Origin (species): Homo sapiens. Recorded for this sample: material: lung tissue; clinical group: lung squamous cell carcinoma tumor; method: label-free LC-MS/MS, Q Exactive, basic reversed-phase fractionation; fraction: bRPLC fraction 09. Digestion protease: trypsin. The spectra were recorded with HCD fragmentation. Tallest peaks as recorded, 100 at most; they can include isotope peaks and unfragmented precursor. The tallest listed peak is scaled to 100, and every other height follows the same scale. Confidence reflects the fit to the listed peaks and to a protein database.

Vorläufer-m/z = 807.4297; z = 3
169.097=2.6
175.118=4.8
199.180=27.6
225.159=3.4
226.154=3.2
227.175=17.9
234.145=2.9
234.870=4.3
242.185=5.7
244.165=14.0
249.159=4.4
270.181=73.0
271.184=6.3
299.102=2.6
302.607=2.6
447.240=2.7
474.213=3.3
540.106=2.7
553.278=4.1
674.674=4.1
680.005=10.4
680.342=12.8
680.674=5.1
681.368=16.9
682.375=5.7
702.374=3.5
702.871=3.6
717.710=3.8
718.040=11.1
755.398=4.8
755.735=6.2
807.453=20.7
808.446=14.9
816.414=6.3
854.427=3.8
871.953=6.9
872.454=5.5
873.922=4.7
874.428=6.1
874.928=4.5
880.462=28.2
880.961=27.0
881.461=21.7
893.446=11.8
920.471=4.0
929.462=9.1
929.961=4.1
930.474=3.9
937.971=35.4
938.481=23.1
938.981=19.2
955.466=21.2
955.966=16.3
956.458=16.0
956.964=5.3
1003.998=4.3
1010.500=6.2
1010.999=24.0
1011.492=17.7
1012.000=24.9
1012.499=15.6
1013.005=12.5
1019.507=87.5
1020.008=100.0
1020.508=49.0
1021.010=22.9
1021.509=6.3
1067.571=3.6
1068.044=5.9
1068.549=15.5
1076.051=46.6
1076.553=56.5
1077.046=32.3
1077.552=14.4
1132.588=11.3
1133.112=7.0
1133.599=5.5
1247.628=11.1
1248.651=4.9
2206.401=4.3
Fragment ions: 199.180 is internal-LI-CO, 227.175 is internal-LI, 234.145 is y2, 242.185 is a2, 270.181 is b2, 271.184 is b2 isotope, 680.005 is y18+++, 680.342 is y18+++ isotope, 680.674 is y18+++ 2nd isotope, 681.368 is y6, 682.375 is y6 isotope, 702.374 is y13++, 702.871 is y13++ isotope, 755.398 is y20+++, 755.735 is y20+++ isotope, 871.953 is y16-NH3++, 872.454 is y16-NH3++ isotope, 880.462 is y16++, 880.961 is y16++ isotope, 881.461 is y16++ 2nd isotope, 893.446 is y8, 929.462 is y17-NH3++, 929.961 is y17-NH3++ isotope, 937.971 is y17++, 938.481 is y17++ isotope, 938.981 is y17++ 2nd isotope, 1010.500 is y18-H2O++, 1010.999 is y18-NH3++, 1011.492 is y18-NH3++ isotope, 1012.000 is y18-NH3++ 2nd isotope, 1012.499 is y18-NH3++ 3rd isotope, 1019.507 is y18++, 1020.008 is y18++ isotope, 1020.508 is y18++ 2nd isotope, 1021.010 is y18++ 3rd isotope, 1076.051 is y19++, 1076.553 is y19++ isotope, 1077.046 is y19++ 2nd isotope, 1077.552 is y19++ 3rd isotope, 1132.588 is y20++, 1247.628 is y12
Peptide: [Carbamyl]-LLIYDNNKRPSGIPDRFSGSK
ID confidence: very high, 99%
Calculated monoisotopic mass: 2419.2608 Da
Precursor mass error: +2.7 ppm
Share of listed intensity explained: 77%
Cleavages seen: 10 of 20
Protein: Immunoglobulin lambda variable 1-51 (IGLV1-51, P01701)
Taxon: Homo sapiens
Observed mass: 2419.267 Da
Order not fixed by the main ion series: N6-K8, P10-I13, P14-D15, R16-G19, S20-K21